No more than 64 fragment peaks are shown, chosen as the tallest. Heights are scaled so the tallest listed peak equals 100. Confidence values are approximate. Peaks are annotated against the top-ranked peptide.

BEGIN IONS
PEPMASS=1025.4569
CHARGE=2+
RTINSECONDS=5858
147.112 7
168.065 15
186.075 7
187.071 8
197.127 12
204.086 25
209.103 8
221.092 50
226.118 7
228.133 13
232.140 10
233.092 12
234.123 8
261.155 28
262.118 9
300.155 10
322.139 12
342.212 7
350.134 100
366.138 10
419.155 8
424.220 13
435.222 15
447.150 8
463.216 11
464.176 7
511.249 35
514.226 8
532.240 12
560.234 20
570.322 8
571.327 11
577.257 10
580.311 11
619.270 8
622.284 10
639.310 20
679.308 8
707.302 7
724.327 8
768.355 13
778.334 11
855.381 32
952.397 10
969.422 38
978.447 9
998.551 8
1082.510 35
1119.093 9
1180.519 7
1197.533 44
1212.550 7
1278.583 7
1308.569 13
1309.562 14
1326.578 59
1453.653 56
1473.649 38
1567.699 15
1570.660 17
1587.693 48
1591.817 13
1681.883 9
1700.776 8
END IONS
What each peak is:
147.112,y1 +K
261.155,y2 +N
424.220,y3 +Y
511.249,y4 +S
639.310,y5 +Q
768.355,y6 +E
855.381,y7 +S
969.422,y8 +N
1082.510,y9 +L
1197.533,y10 +D
1326.578,y11 +E
1473.649,y12 +F
1587.693,y13 +N
1700.776,y14 +I
221.092,b2 +YG
350.134,b3 +E
463.216,b4 +I
577.257,b5 +N
724.327,b6 +F
622.284,y5-NH3
952.397,y8-NH3
1180.519,y10-NH3
1308.569,y11-H2O
1309.562,y11-NH3
1570.660,y13-NH3
560.234,b5-NH3
707.302,b6-NH3
322.139,a3
435.222,a4
187.071,int(GE)
228.133,int(IN)
234.123,int(NF-CO)
262.118,int(NF)
300.155,int(GEI)
Rank 1: YGEINFEDLNSEQSYNK (confident)
Molecular formula: C89H128N22O34
Matched intensity: 69%
Bonds covered: 15 of 16
Species: Mus musculus
Precursor neutral mass: 2048.899 Da

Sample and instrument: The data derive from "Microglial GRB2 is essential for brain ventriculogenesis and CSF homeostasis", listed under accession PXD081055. The origin of the sample is Mus musculus. Whole brain lysed in RIPA, reduced, alkylated, chloroform/methanol precipitated, LysC/trypsin digested, C18 desalted; nanoLC (nanoACQUITY C18, 180 min gradient) on Q Exactive Plus, data-dependent top-20 HCD, label-free quantification. Conditions of this sample: material: whole brain; genotype: wild type (Grb2 fl/fl control). The sample was digested using trypsin. Data were collected with HCD fragmentation on Q Exactive Plus.